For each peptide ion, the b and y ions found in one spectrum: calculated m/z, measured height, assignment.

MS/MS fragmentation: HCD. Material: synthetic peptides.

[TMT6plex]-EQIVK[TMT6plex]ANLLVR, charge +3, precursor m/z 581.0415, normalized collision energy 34
175.119 ... 100.0 (y1)
274.187 ... 6.0 (y2)
359.213 ... 24.0 (b1)
387.271 ... 3.0 (y3)
487.271 ... 17.0 (b2)
500.355 ... 4.0 (y4)
521.850 ... 9.0 (y7(2+))
528.845 ... 31.0 (b5(2+))
564.363 ... 33.0 (b6(2+))
571.385 ... 21.0 (y8(2+))
600.355 ... 21.0 (b3)
614.398 ... 7.0 (y5)
621.385 ... 69.0 (b7(2+))
627.927 ... 19.0 (y9(2+))
677.927 ... 88.0 (b8(2+))
685.436 ... 10.0 (y6)
691.956 ... 33.0 (y10(2+))
699.424 ... 7.0 (b4)
734.469 ... 87.0 (b9(2+))
784.003 ... 62.0 (b10(2+))

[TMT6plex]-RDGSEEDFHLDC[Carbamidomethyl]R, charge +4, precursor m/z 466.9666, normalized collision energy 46
175.119 ... 30.0 (y1)
193.639 ... 5.0 (b1(2+))
251.153 ... 16.0 (b2(2+))
279.664 ... 2.0 (b3(2+))
323.180 ... 5.0 (b4(2+))
335.150 ... 100.0 (y2)
350.663 ... 8.0 (y5(2+))
386.271 ... 4.0 (b1)
387.701 ... 21.0 (b5(2+))
450.177 ... 13.0 (y3)
452.222 ... 21.0 (b6(2+))
501.298 ... 2.0 (b2)
509.736 ... 74.0 (b7(2+))
546.232 ... 3.0 (y8(2+))
563.261 ... 25.0 (y4)
583.270 ... 2.0 (b8(2+))
645.352 ... 2.0 (b4)
700.320 ... 5.0 (y5)
774.394 ... 5.0 (b5)
903.437 ... 5.0 (b6)
1018.464 ... 13.0 (b7)

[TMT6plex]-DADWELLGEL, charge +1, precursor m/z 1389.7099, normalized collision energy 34
345.197 ... 23.0 (b1)
416.234 ... 12.0 (b2)
531.261 ... 100.0 (b3)
717.341 ... 24.0 (b4)
846.383 ... 71.0 (b5)
959.467 ... 33.0 (b6)
1072.551 ... 8.0 (b7)
1129.573 ... 4.0 (b8)
1258.615 ... 2.0 (b9)

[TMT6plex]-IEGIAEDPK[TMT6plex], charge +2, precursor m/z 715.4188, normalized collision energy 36
343.254 ... 11.0 (b1)
376.276 ... 5.0 (y1)
472.297 ... 12.0 (b2)
473.328 ... 100.0 (y2)
529.318 ... 8.0 (b3)
588.355 ... 3.0 (y3)
642.402 ... 10.0 (b4)
713.440 ... 6.0 (b5)
717.398 ... 2.0 (y4)
788.435 ... 4.0 (y5)
842.482 ... 6.0 (b6)
957.509 ... 56.0 (b7)
1087.583 ... 4.0 (y8)

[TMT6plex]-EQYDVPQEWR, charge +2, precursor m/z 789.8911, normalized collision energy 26
175.119 ... 12.0 (y1)
359.213 ... 20.0 (b1)
361.198 ... 52.0 (y2)
487.271 ... 11.0 (b2)
650.335 ... 5.0 (b3)
715.352 ... 24.0 (y5)
765.362 ... 100.0 (b4)
814.421 ... 96.0 (y6)
864.430 ... 50.0 (b5)
929.448 ... 6.0 (y7)
961.483 ... 2.0 (b6)
1089.541 ... 6.0 (b7)
1092.511 ... 6.0 (y8)
1218.584 ... 38.0 (b8)
1220.569 ... 14.0 (y9)
1404.663 ... 6.0 (b9)

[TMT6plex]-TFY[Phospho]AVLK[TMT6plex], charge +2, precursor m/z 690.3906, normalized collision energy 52
330.236 ... 3.0 (y4(2+))
331.218 ... 100.0 (b1)
376.276 ... 67.0 (y1)
478.286 ... 64.0 (b2)
489.360 ... 35.0 (y2)
588.428 ... 10.0 (y3)
659.465 ... 5.0 (y4)
721.316 ... 29.0 (b3)
792.353 ... 9.0 (b4)

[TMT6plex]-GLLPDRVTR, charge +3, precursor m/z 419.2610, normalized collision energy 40
175.119 ... 36.0 (y1)
266.172 ... 54.0 (y4(2+))
276.167 ... 10.0 (y2)
287.192 ... 36.0 (b1)
323.685 ... 1.0 (y5(2+))
372.212 ... 12.0 (y6(2+))
375.235 ... 20.0 (y3)
400.276 ... 100.0 (b2)
428.754 ... 7.0 (y7(2+))
441.274 ... 10.0 (b6(2+))
485.296 ... 3.0 (y8(2+))
513.360 ... 33.0 (b3)
531.336 ... 3.0 (y4)
725.440 ... 6.0 (b5)
743.416 ... 2.0 (y6)

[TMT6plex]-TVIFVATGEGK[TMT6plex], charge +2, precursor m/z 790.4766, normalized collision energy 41
331.218 ... 78.0 (b1)
376.276 ... 20.0 (y1)
430.286 ... 100.0 (b2)
433.297 ... 47.0 (y2)
543.370 ... 82.0 (b3)
562.340 ... 9.0 (y3)
619.361 ... 28.0 (y4)
690.439 ... 66.0 (b4)
720.409 ... 30.0 (y5)
789.507 ... 32.0 (b5)
791.446 ... 45.0 (y6)
860.544 ... 17.0 (b6)
890.514 ... 20.0 (y7)
961.592 ... 4.0 (b7)
1037.583 ... 25.0 (y8)
1147.656 ... 2.0 (b9)
1150.667 ... 12.0 (y9)
1249.735 ... 4.0 (y10)

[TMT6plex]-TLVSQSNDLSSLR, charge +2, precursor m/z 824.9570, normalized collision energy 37
175.119 ... 56.0 (y1)
288.203 ... 8.0 (y2)
331.218 ... 67.0 (b1)
375.235 ... 7.0 (y3)
444.302 ... 71.0 (b2)
462.267 ... 10.0 (y4)
543.370 ... 61.0 (b3)
575.351 ... 100.0 (y5)
630.402 ... 22.0 (b4)
690.378 ... 7.0 (y6)
758.461 ... 19.0 (b5)
804.421 ... 7.0 (y7)
845.493 ... 9.0 (b6)
891.453 ... 14.0 (y8)
959.536 ... 5.0 (b7)
1019.512 ... 7.0 (y9)
1074.563 ... 36.0 (b8)
1106.544 ... 39.0 (y10)
1187.647 ... 7.0 (b9)
1205.612 ... 22.0 (y11)
1274.679 ... 3.0 (b10)
1318.696 ... 18.0 (y12)
1361.711 ... 2.0 (b11)
1474.795 ... 7.0 (b12)

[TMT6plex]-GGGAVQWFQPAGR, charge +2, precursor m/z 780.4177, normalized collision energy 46
175.119 ... 40.0 (y1)
232.140 ... 11.0 (y2)
287.192 ... 14.0 (b1)
303.178 ... 4.0 (y3)
344.213 ... 11.0 (b2)
400.230 ... 47.0 (y4)
401.235 ... 36.0 (b3)
472.272 ... 100.0 (b4)
528.289 ... 6.0 (y5)
571.340 ... 62.0 (b5)
675.357 ... 6.0 (y6)
699.399 ... 78.0 (b6)
861.437 ... 4.0 (y7)
885.478 ... 8.0 (b7)
989.495 ... 2.0 (y8)
1032.546 ... 2.0 (b8)
1088.564 ... 1.0 (y9)
1273.644 ... 1.0 (y12)

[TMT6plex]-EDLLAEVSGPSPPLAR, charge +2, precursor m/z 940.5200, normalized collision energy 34
175.119 ... 25.0 (y1)
246.156 ... 4.0 (y2)
359.213 ... 26.0 (b1)
456.293 ... 5.0 (y4)
474.240 ... 100.0 (b2)
553.346 ... 29.0 (y5)
587.324 ... 46.0 (b3)
640.378 ... 1.0 (y6)
700.408 ... 46.0 (b4)
737.430 ... 14.0 (y7)
771.445 ... 32.0 (b5)
794.452 ... 20.0 (y8)
881.484 ... 38.0 (y9)
900.488 ... 51.0 (b6)
980.552 ... 33.0 (y10)
999.556 ... 27.0 (b7)
1086.588 ... 15.0 (b8)
1109.595 ... 20.0 (y11)
1143.609 ... 13.0 (b9)
1180.632 ... 37.0 (y12)
1293.716 ... 21.0 (y13)
1327.694 ... 14.0 (b11)
1406.800 ... 29.0 (y14)
1521.827 ... 8.0 (y15)
1634.884 ... 1.0 (b14)
1705.921 ... 2.0 (b15)

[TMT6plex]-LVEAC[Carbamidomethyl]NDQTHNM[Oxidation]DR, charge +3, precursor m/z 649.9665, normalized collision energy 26
175.119 ... 80.0 (y1)
290.146 ... 13.0 (y2)
343.254 ... 17.0 (b1)
344.645 ... 61.0 (y5(2+))
395.169 ... 45.0 (y6(2+))
437.181 ... 23.0 (y3)
442.323 ... 32.0 (b2)
459.198 ... 51.0 (y7(2+))
516.712 ... 23.0 (y8(2+))
551.224 ... 90.0 (y4)
571.365 ... 75.0 (b3)
573.733 ... 24.0 (y9(2+))
642.402 ... 94.0 (b4)
653.749 ... 15.0 (y10(2+))
688.283 ... 100.0 (y5)
689.267 ... 49.0 (y11(2+))
699.338 ... 50.0 (b10(2+))
753.788 ... 6.0 (y12(2+))
756.359 ... 43.0 (b11(2+))
789.331 ... 82.0 (y6)
802.433 ... 52.0 (b5)
829.877 ... 13.0 (b12(2+))
887.390 ... 87.0 (b13(2+))
916.476 ... 27.0 (b6)
1031.503 ... 100.0 (b7)
1146.459 ... 15.0 (y9)
1159.562 ... 22.0 (b8)
1260.609 ... 37.0 (b9)
1306.490 ... 4.0 (y10)

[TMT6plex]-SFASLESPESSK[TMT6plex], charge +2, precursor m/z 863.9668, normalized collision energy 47
317.202 ... 100.0 (b1)
376.276 ... 24.0 (y1)
463.308 ... 16.0 (y2)
464.271 ... 58.0 (b2)
535.308 ... 50.0 (b3)
550.340 ... 20.0 (y3)
622.340 ... 55.0 (b4)
679.382 ... 4.0 (y4)
735.424 ... 11.0 (b5)
776.435 ... 14.0 (y5)
863.467 ... 7.0 (y6)
864.466 ... 13.0 (b6)
951.498 ... 3.0 (b7)
992.510 ... 1.0 (y7)

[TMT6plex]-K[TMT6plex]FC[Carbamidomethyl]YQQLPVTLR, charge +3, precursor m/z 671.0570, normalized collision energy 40
175.119 ... 85.0 (y1)
288.203 ... 10.0 (y2)
293.190 ... 6.0 (y5(2+))
294.218 ... 17.0 (b1(2+))
367.752 ... 9.0 (b2(2+))
389.251 ... 16.0 (y3)
447.767 ... 61.0 (b3(2+))
488.319 ... 13.0 (y4)
529.299 ... 39.0 (b4(2+))
585.372 ... 98.0 (y5)
587.428 ... 17.0 (b1)
593.328 ... 100.0 (b5(2+))
657.357 ... 100.0 (b6(2+))
698.456 ... 28.0 (y6)
713.899 ... 31.0 (b7(2+))
734.497 ... 5.0 (b2)
811.960 ... 3.0 (b9(2+))
826.515 ... 27.0 (y7)
894.527 ... 10.0 (b3)
919.026 ... 8.0 (b11(2+))
954.573 ... 21.0 (y8)
1057.590 ... 9.0 (b4)
1117.636 ... 17.0 (y9)
1185.649 ... 19.0 (b5)
1277.667 ... 10.0 (y10)
1313.708 ... 7.0 (b6)
1424.735 ... 16.0 (y11)